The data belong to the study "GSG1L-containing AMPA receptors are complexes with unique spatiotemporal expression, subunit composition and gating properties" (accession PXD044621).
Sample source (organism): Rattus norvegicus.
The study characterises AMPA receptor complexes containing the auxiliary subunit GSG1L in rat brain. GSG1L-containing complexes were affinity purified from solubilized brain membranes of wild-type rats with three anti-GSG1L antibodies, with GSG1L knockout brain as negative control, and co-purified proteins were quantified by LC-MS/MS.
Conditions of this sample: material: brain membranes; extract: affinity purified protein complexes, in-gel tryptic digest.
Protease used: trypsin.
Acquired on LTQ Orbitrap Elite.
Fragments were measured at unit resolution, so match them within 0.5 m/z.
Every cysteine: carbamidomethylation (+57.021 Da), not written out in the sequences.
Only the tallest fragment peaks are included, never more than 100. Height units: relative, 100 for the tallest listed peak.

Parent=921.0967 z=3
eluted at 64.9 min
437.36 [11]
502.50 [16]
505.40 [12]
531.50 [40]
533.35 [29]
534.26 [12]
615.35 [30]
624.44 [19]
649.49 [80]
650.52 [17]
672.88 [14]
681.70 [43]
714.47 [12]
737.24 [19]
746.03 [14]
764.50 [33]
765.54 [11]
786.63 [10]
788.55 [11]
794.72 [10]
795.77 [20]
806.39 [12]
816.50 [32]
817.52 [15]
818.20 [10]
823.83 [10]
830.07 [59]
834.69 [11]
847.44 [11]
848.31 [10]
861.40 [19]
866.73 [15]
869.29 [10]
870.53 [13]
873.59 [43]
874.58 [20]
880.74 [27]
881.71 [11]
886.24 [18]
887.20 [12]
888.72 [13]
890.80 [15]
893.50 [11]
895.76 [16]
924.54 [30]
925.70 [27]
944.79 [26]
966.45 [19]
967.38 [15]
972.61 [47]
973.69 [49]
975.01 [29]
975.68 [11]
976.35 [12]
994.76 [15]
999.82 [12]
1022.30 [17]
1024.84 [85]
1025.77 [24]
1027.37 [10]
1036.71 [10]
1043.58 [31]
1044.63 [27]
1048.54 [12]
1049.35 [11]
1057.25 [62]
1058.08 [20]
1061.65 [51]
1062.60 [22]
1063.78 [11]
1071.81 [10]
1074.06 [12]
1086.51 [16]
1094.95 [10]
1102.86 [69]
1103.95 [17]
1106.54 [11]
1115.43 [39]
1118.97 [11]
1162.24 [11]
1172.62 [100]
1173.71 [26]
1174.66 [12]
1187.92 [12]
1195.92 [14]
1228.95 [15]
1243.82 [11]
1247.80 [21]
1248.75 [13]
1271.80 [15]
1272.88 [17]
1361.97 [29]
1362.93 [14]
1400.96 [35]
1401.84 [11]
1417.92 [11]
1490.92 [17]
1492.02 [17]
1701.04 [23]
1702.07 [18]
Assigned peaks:
502.50  y4+
649.49  y5+
764.50  y6+
924.54  y7+
1061.65  y8+
531.50  y8++
1247.80  y10+
681.70  y11++
1490.92  y12+
746.03  y12++
795.77  y13++
895.76  y15++
973.69  y17++
1115.43  y19++
533.35  b4+
816.50  b6+
873.59  b7+
437.36  b7++
972.61  b8+
1043.58  b9+
1172.62  b10+
1271.80  b11+
999.82  b17++
1057.25  b18++
505.40  a4+
786.63  b14++ or y13-H2O++
534.26  b4+ iso1
650.52  y5+ iso1
765.54  y6+ iso1
817.52  b6+ iso1
874.58  b7+ iso1
1062.60  y8+ iso1
1173.71  b10+ iso1
1248.75  y10+ iso1
1492.02  y12+ iso1
Top hit: (fo)-GRQYPWGVAEVENGEHCDFTILR [60%]
Observed mass: 2760.268 Da